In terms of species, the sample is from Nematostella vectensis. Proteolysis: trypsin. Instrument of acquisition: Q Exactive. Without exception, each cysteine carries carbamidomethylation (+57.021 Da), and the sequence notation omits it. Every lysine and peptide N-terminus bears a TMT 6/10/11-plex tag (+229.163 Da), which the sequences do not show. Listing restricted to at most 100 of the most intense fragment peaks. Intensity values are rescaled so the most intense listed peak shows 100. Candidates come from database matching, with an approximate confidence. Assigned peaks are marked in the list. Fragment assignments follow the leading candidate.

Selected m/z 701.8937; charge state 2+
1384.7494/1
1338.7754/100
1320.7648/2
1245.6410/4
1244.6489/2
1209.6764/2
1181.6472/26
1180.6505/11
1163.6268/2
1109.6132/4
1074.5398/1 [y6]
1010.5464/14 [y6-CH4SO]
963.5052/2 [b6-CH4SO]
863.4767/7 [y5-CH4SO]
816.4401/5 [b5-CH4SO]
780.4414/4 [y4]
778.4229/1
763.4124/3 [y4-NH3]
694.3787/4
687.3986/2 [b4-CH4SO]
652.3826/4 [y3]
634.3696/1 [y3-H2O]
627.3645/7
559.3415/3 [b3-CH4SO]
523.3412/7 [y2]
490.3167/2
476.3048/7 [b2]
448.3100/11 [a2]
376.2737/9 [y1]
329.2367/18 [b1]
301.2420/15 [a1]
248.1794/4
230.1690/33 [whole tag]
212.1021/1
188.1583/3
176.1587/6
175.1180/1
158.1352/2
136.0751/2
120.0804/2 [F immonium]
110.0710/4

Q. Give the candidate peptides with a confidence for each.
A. VFM[Oxidation]QEFK (99%)

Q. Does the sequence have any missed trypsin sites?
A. No missed cleavages.

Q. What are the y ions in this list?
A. y1, y2, y3, y4 and y6.

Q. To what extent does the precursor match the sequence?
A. Calculated m/z: 701.8939; error: -0.3 ppm.